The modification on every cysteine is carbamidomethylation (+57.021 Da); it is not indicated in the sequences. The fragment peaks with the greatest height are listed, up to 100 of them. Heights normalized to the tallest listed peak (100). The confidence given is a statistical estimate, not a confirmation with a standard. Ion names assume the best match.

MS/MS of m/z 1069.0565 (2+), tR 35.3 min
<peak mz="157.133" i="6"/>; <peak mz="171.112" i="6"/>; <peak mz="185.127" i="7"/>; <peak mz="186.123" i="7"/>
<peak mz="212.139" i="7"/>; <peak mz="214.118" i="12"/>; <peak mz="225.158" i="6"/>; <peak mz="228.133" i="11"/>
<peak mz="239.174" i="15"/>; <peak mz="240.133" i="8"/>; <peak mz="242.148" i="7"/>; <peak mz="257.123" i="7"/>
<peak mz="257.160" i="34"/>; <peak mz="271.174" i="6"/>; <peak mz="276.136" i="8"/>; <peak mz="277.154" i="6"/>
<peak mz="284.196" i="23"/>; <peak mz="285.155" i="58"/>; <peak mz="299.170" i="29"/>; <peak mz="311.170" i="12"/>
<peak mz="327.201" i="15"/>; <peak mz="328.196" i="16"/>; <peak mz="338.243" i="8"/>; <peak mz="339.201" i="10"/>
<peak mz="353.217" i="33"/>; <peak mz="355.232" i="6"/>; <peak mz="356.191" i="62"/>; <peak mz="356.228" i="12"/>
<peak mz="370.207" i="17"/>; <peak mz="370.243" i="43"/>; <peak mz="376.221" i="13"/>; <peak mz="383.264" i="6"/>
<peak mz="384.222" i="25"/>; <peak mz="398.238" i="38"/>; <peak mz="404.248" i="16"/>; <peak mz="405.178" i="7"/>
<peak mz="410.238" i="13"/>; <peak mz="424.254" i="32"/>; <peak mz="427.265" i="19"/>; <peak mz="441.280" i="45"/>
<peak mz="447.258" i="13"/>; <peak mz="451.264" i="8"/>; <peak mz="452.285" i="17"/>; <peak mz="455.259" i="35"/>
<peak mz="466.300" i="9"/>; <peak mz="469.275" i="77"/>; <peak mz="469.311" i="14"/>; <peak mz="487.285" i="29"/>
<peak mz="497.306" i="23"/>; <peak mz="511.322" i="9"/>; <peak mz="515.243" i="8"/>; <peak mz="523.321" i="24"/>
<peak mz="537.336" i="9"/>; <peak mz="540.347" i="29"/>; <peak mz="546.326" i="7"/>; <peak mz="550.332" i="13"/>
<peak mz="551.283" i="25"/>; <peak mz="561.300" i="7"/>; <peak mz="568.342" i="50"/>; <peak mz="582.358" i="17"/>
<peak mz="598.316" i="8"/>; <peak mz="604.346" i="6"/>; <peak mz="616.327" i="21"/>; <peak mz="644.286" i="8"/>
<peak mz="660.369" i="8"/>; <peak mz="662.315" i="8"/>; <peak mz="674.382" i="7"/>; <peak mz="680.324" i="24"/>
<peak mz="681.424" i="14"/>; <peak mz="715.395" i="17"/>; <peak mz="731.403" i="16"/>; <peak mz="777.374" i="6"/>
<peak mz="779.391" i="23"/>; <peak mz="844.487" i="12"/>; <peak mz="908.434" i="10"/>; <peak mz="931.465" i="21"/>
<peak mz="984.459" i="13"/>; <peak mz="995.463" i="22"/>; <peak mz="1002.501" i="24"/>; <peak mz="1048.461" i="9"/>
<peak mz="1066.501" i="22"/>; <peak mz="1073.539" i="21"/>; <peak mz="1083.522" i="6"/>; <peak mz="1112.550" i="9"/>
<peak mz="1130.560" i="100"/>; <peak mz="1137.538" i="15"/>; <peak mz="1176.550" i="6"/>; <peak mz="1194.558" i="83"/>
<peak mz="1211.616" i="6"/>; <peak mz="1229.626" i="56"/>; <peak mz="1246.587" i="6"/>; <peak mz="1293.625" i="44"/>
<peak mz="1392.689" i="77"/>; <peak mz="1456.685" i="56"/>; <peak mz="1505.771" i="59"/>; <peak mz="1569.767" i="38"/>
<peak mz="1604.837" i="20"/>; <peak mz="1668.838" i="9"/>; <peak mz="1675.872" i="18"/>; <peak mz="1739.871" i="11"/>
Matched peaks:
y(3) +KEK	404.25
y(4) +M[+15.9949]	551.28
y(5) +E	680.32
y(6) +V	779.39
y(7) +E	908.43
y(8) +S	995.46
y(9) +A	1066.50
y(10) +A	1137.54
y(11) +G	1194.56
y(12) +V	1293.63
y(13) +Y	1456.69
y(14) +L	1569.77
y(15) +V	1668.84
y(16) +A	1739.87
b(2) +LA	185.13
b(3) +G	242.15
b(4) +G	299.17
b(5) +V	398.24
b(6) +A	469.28
b(7) +V	568.34
b(8) +L	681.42
b(9) +Y	844.49
y(4)-CH4SO	487.29
y(5)-CH4SO	616.33
y(5)-H2O	662.32
y(6)-CH4SO	715.40
y(8)-CH4SO	931.47
y(9)-CH4SO	1002.50
y(10)-CH4SO	1073.54
y(11)-CH4SO	1130.56
y(11)-H2O	1176.55
y(12)-CH4SO	1229.63
y(13)-CH4SO	1392.69
y(14)-CH4SO	1505.77
y(15)-CH4SO	1604.84
y(16)-CH4SO	1675.87
b(6)-H2O	451.26
b(7)-H2O	550.33
a(2)	157.13
a(4)	271.17
a(5)	370.24
a(6)	441.28
a(7)	540.35
internal-GGV	214.12
internal-GVA	228.13
internal-AVL	284.20
internal-AGGV	285.16
internal-GVAV	327.20
internal-VLY	376.22
internal-VAVL	383.26
internal-EM[+15.9949]K	405.18
internal-AVLY	447.26
Candidate: LAGGVAVLYVGAASEVEM[+15.9949]KEK [99%]
Chemical formula: C94H157N23O31S
Calculated monoisotopic mass: 2136.1137 Da
Share of listed intensity explained: 68%
Backbone bonds with an ion: 17 of 20
Protein: Chaperonin GroEL (groEL, A5FIV1)
Protein's organism: Flavobacterium johnsoniae
Precursor neutral mass: 2136.098 Da

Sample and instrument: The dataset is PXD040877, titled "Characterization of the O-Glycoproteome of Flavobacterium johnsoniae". The sample material stems from Flavobacterium johnsoniae UW101. Experimental condition: strain: UW101; material: soluble fraction; extract: SDS-PAGE gel bands, trypsin digest. The protease here was trypsin. The measurements were made on Orbitrap Fusion Lumos.